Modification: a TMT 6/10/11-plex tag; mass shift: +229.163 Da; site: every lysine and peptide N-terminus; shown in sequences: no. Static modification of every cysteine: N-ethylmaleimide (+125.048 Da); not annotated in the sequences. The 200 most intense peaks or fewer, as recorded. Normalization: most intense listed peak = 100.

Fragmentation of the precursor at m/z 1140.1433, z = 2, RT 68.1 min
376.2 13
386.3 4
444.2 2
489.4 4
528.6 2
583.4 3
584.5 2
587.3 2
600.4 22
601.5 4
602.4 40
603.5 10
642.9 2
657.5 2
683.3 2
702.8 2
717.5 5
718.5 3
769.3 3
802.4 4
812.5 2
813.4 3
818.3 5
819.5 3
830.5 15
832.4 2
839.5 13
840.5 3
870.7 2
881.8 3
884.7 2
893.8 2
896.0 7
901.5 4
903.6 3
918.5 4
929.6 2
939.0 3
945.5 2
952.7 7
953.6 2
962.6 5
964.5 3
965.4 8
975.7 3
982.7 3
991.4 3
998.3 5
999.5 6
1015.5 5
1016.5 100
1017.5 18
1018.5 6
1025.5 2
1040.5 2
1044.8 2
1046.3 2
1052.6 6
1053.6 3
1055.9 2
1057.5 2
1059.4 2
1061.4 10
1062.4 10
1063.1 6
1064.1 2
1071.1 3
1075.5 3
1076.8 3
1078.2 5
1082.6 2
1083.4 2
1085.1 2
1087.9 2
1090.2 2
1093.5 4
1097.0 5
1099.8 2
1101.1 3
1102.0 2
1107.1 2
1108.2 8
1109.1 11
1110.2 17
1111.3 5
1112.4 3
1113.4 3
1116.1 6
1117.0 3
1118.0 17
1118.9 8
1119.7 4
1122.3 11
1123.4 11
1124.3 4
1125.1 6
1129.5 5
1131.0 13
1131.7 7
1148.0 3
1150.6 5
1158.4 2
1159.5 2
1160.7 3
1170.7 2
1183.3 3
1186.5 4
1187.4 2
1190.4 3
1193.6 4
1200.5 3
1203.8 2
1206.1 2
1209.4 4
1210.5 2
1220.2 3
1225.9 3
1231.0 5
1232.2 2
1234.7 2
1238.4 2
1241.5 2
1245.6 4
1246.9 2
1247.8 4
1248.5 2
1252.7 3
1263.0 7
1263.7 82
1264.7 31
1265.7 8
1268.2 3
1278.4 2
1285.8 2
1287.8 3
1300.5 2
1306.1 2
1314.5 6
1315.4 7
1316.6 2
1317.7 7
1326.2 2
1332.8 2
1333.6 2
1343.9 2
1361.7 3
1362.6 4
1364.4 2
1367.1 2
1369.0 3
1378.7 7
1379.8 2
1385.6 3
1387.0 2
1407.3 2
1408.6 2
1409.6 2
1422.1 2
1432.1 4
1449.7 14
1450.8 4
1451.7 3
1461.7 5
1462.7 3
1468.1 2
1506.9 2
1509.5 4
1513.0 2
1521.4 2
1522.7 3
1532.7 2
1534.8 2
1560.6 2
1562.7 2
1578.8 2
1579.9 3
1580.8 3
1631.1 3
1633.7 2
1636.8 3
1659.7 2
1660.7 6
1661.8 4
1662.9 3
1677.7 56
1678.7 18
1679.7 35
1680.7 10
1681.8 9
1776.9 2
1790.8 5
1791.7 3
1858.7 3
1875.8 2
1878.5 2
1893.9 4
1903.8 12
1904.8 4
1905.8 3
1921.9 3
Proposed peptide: RVDTEADLGQFTDIIK
Certainty: 0.99
Modifications: only the fixed ones
Molecular formula: C95[13C]8H169N23[15N]2O32
Mass error: +6.4 ppm
Bond coverage: 13 of 15
Protein: Monocyte differentiation antigen CD14 (Cd14, P10810)
Position in protein: 68-83
Neutral mass: 2278.272 Da
Order not shown by the fragments: V2-D3, T4-E5
Peak assignments: 376.2 y1, 386.3 b1, 489.4 y2, 583.4 b3-NH3, 600.4 b3, 601.5 b3 M+1, 602.4 y3, 603.5 y3 M+1, 717.5 y4, 718.5 y4 M+1, 802.4 a5, 812.5 b5-H2O, 813.4 b5-NH3, 830.5 b5, 839.5 b13²⁺, 901.5 b6, 965.4 y6, 999.5 b7-NH3, 1016.5 b7, 1017.5 b7 M+1, 1093.5 y7, 1129.5 b8, 1131.0 precursor-H2O²⁺, 1150.6 y8, 1186.5 b9, 1187.4 b9 M+1, 1245.6 y9-H2O, 1263.7 y9, 1264.7 y9 M+1, 1314.5 b10, 1378.7 y10, 1379.8 y10 M+1, 1449.7 y11, 1450.8 y11 M+1, 1461.7 b11, 1462.7 b11 M+1, 1562.7 b12, 1660.7 b13-NH3, 1677.7 b13, 1678.7 b13 M+1, 1679.7 y13, 1680.7 y13 M+1, 1790.8 b14, 1791.7 b14 M+1, 1893.9 y15

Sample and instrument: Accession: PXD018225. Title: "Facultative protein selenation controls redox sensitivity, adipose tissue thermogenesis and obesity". Source species: Mus musculus. The digest was prepared with trypsin. Acquired on LTQ Orbitrap Velos with CID. Expect fragment mass errors of up to 0.5 m/z.